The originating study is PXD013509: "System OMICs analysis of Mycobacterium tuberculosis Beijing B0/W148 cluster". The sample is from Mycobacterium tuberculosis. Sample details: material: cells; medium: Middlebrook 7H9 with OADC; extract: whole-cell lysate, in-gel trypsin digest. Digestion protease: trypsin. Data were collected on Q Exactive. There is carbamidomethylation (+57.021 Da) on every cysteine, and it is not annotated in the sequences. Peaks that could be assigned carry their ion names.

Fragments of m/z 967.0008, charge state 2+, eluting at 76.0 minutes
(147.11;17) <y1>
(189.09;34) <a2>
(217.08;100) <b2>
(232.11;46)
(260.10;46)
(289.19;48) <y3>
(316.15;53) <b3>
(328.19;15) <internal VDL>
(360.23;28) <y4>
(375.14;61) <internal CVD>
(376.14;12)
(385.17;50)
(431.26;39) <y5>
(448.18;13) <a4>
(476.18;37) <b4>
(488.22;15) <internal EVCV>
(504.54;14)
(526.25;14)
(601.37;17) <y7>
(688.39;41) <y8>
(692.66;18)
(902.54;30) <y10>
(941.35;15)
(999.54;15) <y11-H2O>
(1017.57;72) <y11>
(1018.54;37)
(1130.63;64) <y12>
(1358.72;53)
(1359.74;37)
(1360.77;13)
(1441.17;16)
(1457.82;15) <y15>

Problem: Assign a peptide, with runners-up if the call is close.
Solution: SEVCVDLLDTLSGLAAAAK (confidence 99%)

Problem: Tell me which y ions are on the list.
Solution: y1, y3, y4, y5, y7, y8, y10, y11, y12 and y15.

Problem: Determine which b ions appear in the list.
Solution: b2, b3 and b4.

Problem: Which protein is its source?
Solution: Uncharacterized protein Rv1324 (Rv1324, P9WG61), residues 75 to 93.